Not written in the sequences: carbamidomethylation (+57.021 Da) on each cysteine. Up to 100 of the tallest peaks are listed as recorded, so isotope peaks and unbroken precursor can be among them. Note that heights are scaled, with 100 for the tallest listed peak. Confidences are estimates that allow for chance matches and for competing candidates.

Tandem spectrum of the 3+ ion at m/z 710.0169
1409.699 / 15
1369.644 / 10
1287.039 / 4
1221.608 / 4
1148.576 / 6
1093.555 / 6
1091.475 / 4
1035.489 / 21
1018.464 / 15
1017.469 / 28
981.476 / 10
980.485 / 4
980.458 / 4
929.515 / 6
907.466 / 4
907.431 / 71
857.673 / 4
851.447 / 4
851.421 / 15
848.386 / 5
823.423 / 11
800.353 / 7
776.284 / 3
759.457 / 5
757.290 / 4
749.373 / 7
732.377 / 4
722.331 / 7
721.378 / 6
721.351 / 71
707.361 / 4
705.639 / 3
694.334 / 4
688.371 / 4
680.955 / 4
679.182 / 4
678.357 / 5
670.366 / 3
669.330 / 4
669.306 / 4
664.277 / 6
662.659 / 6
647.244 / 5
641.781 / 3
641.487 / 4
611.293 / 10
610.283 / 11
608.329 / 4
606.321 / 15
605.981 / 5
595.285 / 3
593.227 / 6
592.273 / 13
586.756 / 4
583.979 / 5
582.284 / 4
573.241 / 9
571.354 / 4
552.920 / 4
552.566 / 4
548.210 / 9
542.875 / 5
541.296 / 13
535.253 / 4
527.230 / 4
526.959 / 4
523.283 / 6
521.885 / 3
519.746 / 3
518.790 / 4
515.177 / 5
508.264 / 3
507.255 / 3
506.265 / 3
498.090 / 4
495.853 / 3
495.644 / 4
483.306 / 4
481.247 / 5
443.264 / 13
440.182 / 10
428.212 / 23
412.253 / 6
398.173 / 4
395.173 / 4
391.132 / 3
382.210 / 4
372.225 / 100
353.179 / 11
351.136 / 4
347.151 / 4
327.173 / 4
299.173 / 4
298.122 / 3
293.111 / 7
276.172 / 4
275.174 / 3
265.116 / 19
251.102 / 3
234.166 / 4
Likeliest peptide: EYFIGIQEIQWDYAPAGK
P(correct): 0.99
Formula: C101H142N22O29
Cleavages seen: 12 of 17
Neutral mass: 2127.029 Da
Order not shown by the fragments: E1-Y2, I4-G5, I6-Q7, A16-K18
Assignments: 265.116 a2, 275.174 y3, 293.111 b2, 299.173 internal GIQ, 372.225 y4, 412.253 internal IGIQ, 428.212 internal GIQE, 440.182 b3, 443.264 y5, 481.247 internal YFIG, 535.253 b4-H2O, 592.273 b5-H2O, 606.321 y6, 610.283 b5, 694.334 y12-H2O++, 721.351 y7, 851.421 b7, 907.431 y8, 980.485 b8, 1017.469 y9-H2O, 1018.464 y9-H2O isotope, 1035.489 y9, 1093.555 b9, 1148.576 y10, 1221.608 b10

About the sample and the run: Digestion enzyme: trypsin. Instrument = timsTOF Pro.